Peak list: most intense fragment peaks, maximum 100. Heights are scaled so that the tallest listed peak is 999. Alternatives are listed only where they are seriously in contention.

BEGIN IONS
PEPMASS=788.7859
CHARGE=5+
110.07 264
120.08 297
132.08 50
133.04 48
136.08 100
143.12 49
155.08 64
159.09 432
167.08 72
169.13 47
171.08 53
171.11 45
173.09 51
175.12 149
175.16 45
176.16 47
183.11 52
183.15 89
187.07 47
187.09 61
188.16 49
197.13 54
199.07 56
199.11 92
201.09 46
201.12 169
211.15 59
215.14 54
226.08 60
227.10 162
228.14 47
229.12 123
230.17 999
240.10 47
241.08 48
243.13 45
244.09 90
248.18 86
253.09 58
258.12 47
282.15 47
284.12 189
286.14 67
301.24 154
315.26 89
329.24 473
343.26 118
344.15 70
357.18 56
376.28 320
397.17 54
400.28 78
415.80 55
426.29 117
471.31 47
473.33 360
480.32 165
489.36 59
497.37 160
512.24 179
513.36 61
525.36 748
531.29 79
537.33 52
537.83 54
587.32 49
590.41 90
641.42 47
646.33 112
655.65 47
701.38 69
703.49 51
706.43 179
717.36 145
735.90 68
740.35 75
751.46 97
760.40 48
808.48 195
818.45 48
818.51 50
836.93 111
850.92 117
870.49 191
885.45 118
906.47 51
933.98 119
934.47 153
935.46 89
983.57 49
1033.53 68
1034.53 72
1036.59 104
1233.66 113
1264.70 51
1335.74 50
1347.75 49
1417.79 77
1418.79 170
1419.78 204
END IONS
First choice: [TMT6plex]-VPVPEGLDLDAWINEPPS[Phospho]DS[Phospho]ESEDEK[TMT6plex]PK[TMT6plex] (0.50); or [TMT6plex]-VPVPEGLDLDAWINEPPSDS[Phospho]ES[Phospho]EDEK[TMT6plex]PK[TMT6plex] (0.30); or [TMT6plex]-VPVPEGLDLDAWINEPPS[Phospho]DSES[Phospho]EDEK[TMT6plex]PK[TMT6plex] (0.20)
The peaks do not settle the modification site.
From protein: AP-3 complex subunit delta-1 (Ap3d1, O54774) | Organism: Mus musculus | Precursor neutral mass: 3938.893 Da
Matched peaks for the leading candidate: immonium W at 159.09, cleaved tag at 230.17, PEG internal at 284.12, GLD internal at 286.14, a1 at 301.24, b1 at 329.24, DLD internal at 344.15, INE internal at 357.18, y1 at 376.28, y3²⁺ at 415.80, b2 at 426.29, y4-H2O²⁺ at 471.31, y2 at 473.33, y4²⁺ at 480.32, a3 at 497.37, PEGLD internal at 512.24, b3 at 525.36, y5²⁺ at 537.83, y8-H2O²⁺ at 701.38, b5 at 751.46, b6 at 808.48, b8 at 1036.59, b10 at 1264.70, b11 at 1335.74, y8 at 1419.78

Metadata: The biological source of the sample is Mus musculus. Sample conditions: strain: C57BL/6J; material: pancreatic islets.